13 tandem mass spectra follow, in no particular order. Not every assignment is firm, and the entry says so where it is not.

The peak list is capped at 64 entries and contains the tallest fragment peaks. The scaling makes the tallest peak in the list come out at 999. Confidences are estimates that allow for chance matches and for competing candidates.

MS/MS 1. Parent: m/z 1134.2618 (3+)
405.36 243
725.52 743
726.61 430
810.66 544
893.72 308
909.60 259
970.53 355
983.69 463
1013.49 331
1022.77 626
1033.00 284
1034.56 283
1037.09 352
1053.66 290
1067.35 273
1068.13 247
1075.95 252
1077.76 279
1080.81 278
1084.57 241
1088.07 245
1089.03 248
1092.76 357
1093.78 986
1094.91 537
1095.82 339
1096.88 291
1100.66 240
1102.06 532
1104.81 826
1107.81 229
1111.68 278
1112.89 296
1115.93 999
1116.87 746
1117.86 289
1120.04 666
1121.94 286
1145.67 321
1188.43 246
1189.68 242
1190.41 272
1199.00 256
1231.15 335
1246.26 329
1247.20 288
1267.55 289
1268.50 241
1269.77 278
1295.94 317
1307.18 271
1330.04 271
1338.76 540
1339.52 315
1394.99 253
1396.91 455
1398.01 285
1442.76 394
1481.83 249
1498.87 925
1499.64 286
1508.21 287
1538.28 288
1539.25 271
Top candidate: INPLGMVPALETEEDGLLIDSVAIVEYLEEK with an M+1 precursor
Conf.: 90%
Interpreted peaks:
405.36,y3+
810.66,y6+
909.60,y7+
1022.77,y8+
1093.78,y9+
1394.99,y12+
1508.21,y13+
1481.83,y27++
1538.28,y28++
725.52,b7+
893.72,b9+
1104.81,b21++
1246.26,b24++
1295.94,b25++
1107.81,a11+
726.61,b7+ 13C
1094.91,y9+ 13C

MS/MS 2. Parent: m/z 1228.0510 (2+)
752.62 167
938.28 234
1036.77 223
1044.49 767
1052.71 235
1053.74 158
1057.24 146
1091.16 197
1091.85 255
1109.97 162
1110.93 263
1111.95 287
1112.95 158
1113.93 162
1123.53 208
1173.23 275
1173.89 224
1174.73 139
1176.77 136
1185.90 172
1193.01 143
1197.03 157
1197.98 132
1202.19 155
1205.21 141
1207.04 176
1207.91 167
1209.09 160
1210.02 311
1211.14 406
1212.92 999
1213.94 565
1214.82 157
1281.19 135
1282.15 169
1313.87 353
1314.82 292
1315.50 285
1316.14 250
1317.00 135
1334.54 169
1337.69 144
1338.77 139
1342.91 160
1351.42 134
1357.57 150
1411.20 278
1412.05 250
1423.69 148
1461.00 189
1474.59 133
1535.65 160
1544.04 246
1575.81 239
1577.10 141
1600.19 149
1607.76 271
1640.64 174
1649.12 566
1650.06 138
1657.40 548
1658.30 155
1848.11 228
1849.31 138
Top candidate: SWWFGGGTDFTPSYIFDEDVK with an M+1 precursor
Conf.: 65%
Interpreted peaks:
752.62,y6+
1212.92,y10+
1313.87,y11+
1461.00,y12+
1575.81,y13+
1848.11,y17+
1091.16,y19++
1123.53,b10-H2O+
1213.94,y10+ 13C
1314.82,y11+ 13C
1849.31,y17+ 13C

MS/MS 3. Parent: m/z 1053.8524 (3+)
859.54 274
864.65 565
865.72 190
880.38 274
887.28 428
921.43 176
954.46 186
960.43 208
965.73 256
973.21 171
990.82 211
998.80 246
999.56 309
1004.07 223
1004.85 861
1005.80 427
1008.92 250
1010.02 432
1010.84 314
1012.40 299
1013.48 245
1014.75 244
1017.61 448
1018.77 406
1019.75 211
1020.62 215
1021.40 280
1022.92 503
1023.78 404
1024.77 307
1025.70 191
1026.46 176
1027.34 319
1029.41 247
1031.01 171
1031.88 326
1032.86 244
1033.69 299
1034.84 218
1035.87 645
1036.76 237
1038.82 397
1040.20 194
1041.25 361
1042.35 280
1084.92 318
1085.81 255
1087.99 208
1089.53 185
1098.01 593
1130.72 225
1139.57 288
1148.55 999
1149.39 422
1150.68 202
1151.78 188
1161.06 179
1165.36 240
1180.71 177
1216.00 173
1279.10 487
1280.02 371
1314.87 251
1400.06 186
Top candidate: KLALHGGHYSFVTGTFQYWTPGSDKVDF with an M+1 precursor
Conf.: 50%
Interpreted peaks:
864.65,y8+
1004.85,b18++
1098.01,b19++
1148.55,b20++
960.43,b9-NH3+ or b26+++
865.72,y8+ 13C

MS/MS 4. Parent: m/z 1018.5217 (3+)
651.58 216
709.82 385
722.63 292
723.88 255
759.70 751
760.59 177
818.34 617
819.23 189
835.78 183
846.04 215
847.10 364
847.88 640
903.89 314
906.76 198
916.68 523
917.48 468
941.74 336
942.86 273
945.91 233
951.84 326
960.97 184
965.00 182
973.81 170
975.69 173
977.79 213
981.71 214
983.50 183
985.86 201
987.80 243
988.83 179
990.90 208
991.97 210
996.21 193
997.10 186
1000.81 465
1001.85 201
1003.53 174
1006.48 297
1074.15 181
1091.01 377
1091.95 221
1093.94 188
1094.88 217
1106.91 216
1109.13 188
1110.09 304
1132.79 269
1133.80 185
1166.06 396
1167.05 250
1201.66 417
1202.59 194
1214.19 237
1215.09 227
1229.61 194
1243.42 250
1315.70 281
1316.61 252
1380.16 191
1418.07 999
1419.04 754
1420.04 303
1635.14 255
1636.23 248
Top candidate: LAVAGAFHTQ(deam)YM(ox)ASAVPTLEAALADIEFK with an M+1 precursor
Conf.: 85%
Interpreted peaks:
651.58,y5+
818.34,b16++
1074.15,b21++
1166.06,b23++
1201.66,b24++
1315.70,b26++
1380.16,b27++
965.00,b19-H2O++

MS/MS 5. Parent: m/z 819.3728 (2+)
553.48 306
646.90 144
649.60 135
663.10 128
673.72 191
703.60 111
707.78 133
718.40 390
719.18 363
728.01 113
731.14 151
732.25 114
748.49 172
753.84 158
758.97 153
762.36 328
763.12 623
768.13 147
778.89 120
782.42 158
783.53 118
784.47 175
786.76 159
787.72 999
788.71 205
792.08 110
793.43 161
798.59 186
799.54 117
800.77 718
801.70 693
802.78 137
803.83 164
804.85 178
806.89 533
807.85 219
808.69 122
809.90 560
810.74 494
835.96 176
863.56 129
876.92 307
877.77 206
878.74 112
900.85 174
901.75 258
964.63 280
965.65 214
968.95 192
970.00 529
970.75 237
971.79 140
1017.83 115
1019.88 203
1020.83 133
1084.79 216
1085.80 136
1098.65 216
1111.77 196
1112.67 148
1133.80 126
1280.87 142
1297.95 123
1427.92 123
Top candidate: LPEDAFTDVSEEER with an M+1 precursor
Conf.: 99%
Interpreted peaks:
748.49,y6+
863.56,y7+
762.36,y13++
809.90,parent-H2O++

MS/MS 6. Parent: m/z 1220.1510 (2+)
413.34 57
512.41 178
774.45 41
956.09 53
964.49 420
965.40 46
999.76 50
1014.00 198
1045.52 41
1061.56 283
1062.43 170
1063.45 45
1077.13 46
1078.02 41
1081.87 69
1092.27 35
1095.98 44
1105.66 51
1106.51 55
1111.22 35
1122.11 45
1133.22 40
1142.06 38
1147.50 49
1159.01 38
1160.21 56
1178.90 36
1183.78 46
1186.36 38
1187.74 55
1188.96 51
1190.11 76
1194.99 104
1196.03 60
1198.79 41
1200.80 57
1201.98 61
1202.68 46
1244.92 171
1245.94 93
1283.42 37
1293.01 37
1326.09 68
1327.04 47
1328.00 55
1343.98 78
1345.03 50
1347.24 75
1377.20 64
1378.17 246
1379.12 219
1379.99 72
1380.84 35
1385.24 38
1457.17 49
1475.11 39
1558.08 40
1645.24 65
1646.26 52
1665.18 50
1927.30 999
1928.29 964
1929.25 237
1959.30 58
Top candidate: DLALVPANSTLVYEVEMISFVK with an M+1 precursor
Conf.: 90%
Interpreted peaks:
1081.87,y9+
1244.92,y10+
1343.98,y11+
1457.17,y12+
1645.24,y14+
1927.30,y17+
964.49,y17++
1014.00,y18++
512.41,b5+
1095.98,b11+
1194.99,b12+
1959.30,b18+
1326.09,y11-H2O+
1061.56,y19-H2O++
1196.03,b12+ 13C
1245.94,y10+ 13C
1327.04,y11-H2O+ 13C
1345.03,y11+ 13C
1646.26,y14+ 13C
1928.29,y17+ 13C

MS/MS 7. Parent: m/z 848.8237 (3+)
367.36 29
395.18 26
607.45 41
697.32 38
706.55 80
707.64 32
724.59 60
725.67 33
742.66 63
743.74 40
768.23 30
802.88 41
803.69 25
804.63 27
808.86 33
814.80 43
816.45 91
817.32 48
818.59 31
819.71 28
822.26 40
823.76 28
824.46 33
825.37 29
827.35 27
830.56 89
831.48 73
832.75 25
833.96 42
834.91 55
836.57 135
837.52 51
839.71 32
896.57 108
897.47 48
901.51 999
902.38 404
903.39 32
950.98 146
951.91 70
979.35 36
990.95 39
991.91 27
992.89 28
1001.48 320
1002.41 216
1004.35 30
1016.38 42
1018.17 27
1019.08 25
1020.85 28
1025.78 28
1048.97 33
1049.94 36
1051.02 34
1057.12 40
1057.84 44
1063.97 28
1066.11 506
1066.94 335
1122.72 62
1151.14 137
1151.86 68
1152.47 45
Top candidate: ELGIETVPVLVGPFTYLSLAKPAK with an M+2 precursor
Conf.: 85%
Interpreted peaks:
901.51,y17++
950.98,y18++
1001.48,y19++
1066.11,y20++
1151.14,y22++
395.18,b4-H2O+

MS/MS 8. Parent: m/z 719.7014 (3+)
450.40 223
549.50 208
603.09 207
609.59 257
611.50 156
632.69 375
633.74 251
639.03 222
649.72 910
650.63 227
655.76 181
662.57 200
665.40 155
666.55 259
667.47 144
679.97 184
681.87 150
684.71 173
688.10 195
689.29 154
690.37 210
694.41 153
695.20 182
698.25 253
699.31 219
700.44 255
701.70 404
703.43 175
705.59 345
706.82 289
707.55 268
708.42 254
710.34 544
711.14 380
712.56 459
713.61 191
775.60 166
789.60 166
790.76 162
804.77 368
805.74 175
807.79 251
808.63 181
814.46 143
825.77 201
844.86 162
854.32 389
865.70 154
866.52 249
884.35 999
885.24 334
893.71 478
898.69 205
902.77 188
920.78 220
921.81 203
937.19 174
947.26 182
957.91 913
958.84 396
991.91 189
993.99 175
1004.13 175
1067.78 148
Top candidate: VALSGDPPKDMGYLYVFQR with an M+1 precursor
Conf.: 99%
Interpreted peaks:
450.40,y3+
549.50,y4+
712.56,y5+
710.34,y11++
893.71,y15++
937.19,y16++
666.55,b13++
804.77,b15++
854.32,b16++
694.41,y5-H2O+

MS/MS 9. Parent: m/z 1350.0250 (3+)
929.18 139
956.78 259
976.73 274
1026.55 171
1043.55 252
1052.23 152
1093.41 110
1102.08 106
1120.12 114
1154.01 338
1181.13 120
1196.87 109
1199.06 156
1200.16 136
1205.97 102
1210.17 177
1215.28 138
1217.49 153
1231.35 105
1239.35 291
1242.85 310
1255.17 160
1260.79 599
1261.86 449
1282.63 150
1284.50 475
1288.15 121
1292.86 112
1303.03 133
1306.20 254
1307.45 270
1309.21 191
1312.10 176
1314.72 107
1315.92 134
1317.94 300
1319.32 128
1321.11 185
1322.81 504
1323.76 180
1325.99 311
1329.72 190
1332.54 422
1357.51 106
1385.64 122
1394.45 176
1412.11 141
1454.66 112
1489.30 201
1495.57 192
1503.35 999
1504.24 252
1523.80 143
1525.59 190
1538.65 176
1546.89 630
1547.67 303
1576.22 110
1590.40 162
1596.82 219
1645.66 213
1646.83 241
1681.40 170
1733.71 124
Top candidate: LESDVDVVVSPPFVYLDQVIGSISN(deam)GIEVSGQNSWIGK
Conf.: 30%
Close rivals: LESDVDVVVSPPFVYLDQ(deam)VIGSISNGIEVSGQNSWIGK, 10%
The fragments leave the site open.
Interpreted peaks, assuming the first:
976.73,y9+
1317.94,y12+
1332.54,y25++
1503.35,y28++
1546.89,y29++
956.78,b9+
1043.55,b10+
1646.83,b15+

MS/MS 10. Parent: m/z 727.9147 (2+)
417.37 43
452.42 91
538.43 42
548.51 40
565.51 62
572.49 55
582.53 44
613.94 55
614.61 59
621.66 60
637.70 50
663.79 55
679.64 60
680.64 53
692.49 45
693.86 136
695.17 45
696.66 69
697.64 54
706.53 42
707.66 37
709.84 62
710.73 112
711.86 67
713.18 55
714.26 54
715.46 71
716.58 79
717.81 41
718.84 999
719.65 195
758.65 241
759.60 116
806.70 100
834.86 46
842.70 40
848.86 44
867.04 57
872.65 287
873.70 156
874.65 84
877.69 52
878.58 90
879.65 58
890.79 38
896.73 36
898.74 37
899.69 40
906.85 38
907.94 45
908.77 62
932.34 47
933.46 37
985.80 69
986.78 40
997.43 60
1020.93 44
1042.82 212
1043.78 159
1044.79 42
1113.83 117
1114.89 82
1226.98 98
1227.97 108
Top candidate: QVLAGLNPLMIER with an M+1 precursor
Conf.: 99%
Interpreted peaks:
417.37,y3+
548.51,y4+
758.65,y6+
872.65,y7+
985.80,y8+
1042.82,y9+
1113.83,y10+
1226.98,y11+
582.53,b6+
696.66,b7+
906.85,b9+
452.42,b5-NH3+
565.51,b6-NH3+
679.64,b7-NH3+
718.84,parent-H2O++
759.60,y6+ 13C
873.70,y7+ 13C
986.78,y8+ 13C
1043.78,y9+ 13C
1114.89,y10+ 13C

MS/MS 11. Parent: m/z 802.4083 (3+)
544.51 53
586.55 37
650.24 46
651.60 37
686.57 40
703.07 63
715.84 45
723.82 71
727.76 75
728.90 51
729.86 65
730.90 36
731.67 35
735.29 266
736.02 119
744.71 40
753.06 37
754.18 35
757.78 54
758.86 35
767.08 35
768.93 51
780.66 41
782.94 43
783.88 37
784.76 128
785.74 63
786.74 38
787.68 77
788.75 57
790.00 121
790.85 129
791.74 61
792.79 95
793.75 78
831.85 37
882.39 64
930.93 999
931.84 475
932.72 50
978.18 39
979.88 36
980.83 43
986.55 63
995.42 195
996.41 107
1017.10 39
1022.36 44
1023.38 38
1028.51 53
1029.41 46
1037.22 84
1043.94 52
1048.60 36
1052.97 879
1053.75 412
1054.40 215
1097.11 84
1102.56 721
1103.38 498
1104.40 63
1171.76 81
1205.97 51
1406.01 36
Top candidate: SLVDEPTFTDLHWGMFVPAIK with an M+2 precursor
Conf.: 35%
Interpreted peaks:
1048.60,y9+
930.93,y16++
995.42,y17++
1052.97,y18++
735.29,y19+++
1037.22,b18++
790.85,b14-H2O++

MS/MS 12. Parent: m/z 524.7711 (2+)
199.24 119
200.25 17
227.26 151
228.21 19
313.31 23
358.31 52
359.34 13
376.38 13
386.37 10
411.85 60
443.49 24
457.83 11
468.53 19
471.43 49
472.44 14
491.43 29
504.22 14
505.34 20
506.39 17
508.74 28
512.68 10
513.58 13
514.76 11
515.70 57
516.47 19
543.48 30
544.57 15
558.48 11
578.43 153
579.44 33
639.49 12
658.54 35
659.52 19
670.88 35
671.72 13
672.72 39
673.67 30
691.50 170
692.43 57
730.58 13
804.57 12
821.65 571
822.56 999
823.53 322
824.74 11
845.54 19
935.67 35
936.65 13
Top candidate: ILMLSDGN(deam)GK
Conf.: 98%
Precursor error: +0.6 ppm
Interpreted peaks:
491.43,y5+
578.43,y6+
691.50,y7+
822.56,y8+
411.85,y8++
935.67,y9+
227.26,b2+
471.43,b4+
199.24,a2+
443.49,a4+
472.44,b4+ 13C
579.44,y6+ 13C
692.43,y7+ 13C
823.53,y8+ 13C
936.65,y9+ 13C

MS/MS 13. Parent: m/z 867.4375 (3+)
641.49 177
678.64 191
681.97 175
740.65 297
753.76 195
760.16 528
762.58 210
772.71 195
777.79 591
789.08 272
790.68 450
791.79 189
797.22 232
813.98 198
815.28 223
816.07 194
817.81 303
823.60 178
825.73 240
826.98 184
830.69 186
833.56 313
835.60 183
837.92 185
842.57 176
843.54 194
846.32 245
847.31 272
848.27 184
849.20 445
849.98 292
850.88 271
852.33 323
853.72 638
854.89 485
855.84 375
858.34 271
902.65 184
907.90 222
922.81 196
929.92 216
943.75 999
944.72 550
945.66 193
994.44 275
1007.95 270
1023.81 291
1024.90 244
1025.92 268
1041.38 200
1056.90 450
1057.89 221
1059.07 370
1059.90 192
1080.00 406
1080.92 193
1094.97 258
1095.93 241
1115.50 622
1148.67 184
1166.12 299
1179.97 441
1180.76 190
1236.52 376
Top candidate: KLEIEEVQ(deam)QELQDDSHQIYVR
Conf.: 40%
Close rivals: KLEIEEVQQ(deam)ELQDDSHQIYVR, 30%; KLEIEEVQQELQ(deam)DDSHQIYVR, 20%
Interpreted peaks, assuming the first:
815.28,y6+
902.65,y7+
929.92,y15++
994.44,y16++
1059.07,y17++
1115.50,y18++
1179.97,y19++
1236.52,y20++
1025.92,b17++

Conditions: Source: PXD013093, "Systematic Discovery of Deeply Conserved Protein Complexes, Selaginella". The sample was obtained from Selaginella moellendorffii. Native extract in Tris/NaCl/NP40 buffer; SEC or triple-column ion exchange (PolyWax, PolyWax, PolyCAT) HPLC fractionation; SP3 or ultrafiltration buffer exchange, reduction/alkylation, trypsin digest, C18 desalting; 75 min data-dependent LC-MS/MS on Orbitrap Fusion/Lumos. Proteins were digested with trypsin. MS/MS acquired on Orbitrap Fusion Lumos. Fragment tolerance: 0.5 m/z.